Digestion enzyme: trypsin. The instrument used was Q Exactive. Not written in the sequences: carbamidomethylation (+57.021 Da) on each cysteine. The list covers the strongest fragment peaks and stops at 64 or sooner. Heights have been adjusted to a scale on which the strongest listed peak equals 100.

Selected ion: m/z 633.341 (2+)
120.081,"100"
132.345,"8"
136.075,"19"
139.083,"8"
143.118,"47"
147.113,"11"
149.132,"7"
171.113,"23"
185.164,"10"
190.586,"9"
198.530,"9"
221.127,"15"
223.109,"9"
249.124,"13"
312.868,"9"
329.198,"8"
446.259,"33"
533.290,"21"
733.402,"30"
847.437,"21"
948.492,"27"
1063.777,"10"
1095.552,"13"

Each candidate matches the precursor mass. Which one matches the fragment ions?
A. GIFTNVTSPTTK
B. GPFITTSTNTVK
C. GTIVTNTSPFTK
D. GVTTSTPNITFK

Answer: A, GIFTNVTSPTTK. Matched b and y ions: 8 for A, 1 for B, 1 for C and 1 for D.

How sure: almost certain
Identified fragments: 147.113 [y1+] | 446.259 [y4+] | 533.290 [y5+] | 847.437 [y8+] | 948.492 [y9+] | 1095.552 [y10+] | 171.113 [b2+] | 733.402 [b7+] | 143.118 [a2+] | 221.127 [int. FT-CO] | 249.124 [int. FT] | 120.081 [F immonium]